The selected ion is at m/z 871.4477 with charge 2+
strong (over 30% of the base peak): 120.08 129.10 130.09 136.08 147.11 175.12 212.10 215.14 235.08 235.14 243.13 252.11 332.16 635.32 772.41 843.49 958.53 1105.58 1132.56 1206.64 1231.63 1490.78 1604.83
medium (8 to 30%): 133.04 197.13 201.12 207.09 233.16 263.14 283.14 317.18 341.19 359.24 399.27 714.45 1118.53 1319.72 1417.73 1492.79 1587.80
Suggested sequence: HNGNLTFDEIIEIAR (0.99)
Modified residues: none | Formula: C76H120N22O25 | Calculated monoisotopic mass: 1740.8795 Da | Matched intensity: 49% | Bond coverage: 10 of 14 | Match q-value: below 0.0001 | Protein: Large ribosomal subunit protein uL11 (G4V9G5) | Protein positions: 100-114 | Order not fixed by the main ion series: G3-N4, I10-E12, I13-A14
Annotation: {"imm F": 120.08, "y(1)": 175.12, "int LT-H2O": 197.13, "int LT": 215.14, "b(2)-NH3": 235.08, "int EI": 243.13, "b(2)": 252.11, "y(3)": 359.24, "y(6)": 714.45, "y(7)": 843.49, "y(8)": 958.53, "y(9)": 1105.58, "y(10)": 1206.64, "y(11)": 1319.72, "y(13)": 1490.78, "y(14)-NH3": 1587.80, "y(14)": 1604.83}

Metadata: The sample comes from Schistosoma mansoni. Sample conditions: material: male head; time: adult, 45 days after mouse infection; sex: male. Cleavage enzyme: trypsin.